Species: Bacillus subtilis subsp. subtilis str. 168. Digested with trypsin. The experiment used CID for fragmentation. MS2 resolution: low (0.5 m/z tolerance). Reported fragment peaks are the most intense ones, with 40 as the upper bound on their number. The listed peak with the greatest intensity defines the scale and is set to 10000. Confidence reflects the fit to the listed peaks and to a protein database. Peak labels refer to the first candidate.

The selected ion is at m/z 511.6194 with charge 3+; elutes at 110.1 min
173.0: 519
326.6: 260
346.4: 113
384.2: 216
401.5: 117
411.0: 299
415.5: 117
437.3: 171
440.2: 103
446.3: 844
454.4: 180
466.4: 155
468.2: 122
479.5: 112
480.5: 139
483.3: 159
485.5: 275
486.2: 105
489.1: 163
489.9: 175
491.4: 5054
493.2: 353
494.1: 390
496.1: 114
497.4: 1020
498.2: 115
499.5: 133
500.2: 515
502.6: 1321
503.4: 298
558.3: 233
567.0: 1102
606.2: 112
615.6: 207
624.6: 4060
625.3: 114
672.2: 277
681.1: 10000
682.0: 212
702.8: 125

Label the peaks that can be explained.
- y7(2+), 446.3
- y8(2+), 502.6
- y9(2+), 567.0
- y10(2+), 624.6
- y11(2+), 681.1
- b1, 173.0

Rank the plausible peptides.
(carb)-ELDQIAERFIKK
Confidence: very likely